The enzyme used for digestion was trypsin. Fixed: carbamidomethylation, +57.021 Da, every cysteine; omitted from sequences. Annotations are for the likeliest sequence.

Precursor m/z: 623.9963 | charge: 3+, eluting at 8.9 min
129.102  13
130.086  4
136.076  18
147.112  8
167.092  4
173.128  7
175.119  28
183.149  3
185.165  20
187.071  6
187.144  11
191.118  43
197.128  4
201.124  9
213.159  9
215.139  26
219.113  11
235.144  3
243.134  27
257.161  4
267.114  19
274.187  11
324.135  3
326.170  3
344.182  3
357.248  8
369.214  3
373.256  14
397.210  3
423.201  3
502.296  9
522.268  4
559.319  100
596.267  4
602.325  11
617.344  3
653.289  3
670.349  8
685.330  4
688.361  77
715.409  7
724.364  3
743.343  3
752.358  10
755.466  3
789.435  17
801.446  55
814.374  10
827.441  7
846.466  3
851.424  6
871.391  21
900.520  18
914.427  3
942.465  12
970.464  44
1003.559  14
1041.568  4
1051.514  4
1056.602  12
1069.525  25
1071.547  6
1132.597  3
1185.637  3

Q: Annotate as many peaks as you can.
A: 173.128 (SL-CO internal), 175.119 (y1), 185.165 (VL-CO internal), 187.071 (EG internal), 191.118 (a2), 201.124 (SL internal), 213.159 (VL internal), 215.139 (LE-CO internal), 219.113 (b2), 243.134 (LE internal), 257.161 (y2-NH3), 274.187 (y2), 373.256 (y3), 423.201 (HEGV internal), 502.296 (y4), 559.319 (y5), 670.349 (y6-H2O), 685.330 (b6), 688.361 (y6), 801.446 (y7), 814.374 (b7), 871.391 (b8), 900.520 (y8), 942.465 (a9), 970.464 (b9), 1051.514 (b10-H2O), 1056.602 (y10), 1069.525 (b10), 1185.637 (y11)

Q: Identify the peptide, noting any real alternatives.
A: AFSLEHEGVVLEGEVVR [firm]

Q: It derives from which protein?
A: DUF177 domain-containing protein (HGK51_01040, A0ABD7CBK0, Helicobacter pylori), residues 15 to 31 (not unique: other genes encoding it, 19).